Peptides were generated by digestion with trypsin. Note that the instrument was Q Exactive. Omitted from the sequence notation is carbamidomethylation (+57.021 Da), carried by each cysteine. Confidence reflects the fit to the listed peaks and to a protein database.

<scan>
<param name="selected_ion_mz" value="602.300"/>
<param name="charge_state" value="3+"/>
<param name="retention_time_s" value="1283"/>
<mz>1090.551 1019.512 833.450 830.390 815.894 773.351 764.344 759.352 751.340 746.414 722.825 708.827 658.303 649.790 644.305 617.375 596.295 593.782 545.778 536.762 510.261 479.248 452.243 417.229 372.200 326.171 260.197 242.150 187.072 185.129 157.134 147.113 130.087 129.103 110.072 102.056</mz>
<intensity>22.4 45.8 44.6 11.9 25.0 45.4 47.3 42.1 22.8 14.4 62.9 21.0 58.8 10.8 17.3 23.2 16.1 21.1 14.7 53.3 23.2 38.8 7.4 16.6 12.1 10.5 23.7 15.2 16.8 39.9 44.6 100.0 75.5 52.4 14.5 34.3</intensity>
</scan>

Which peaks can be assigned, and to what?
147.113: y1 | 130.087: y1-NH3 | 722.825: b13 2+ | 658.303: b12 2+ | 536.762: b10 2+ | 129.103: y1-H2O | 764.344: b14-H2O 2+ | 773.351: b14 2+ | 479.248: b9 2+ | 102.056: E immonium | 815.894: y15-H2O 2+ | 260.197: y2 | 593.782: b11 2+ | 596.295: precursor-H2O 3+ | 372.200: b7 2+ | 830.390: y7-H2O | 649.790: b12-NH3 2+

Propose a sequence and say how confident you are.
RGQTSGRVDDNEETIK
Certainty: confident

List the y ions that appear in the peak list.
y1 and y2.

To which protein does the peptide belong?
Adenylate kinase isoenzyme 1 (AK1, A0A3Q2IFY3), residues 218 to 233; number of other genes with the same peptide: 1.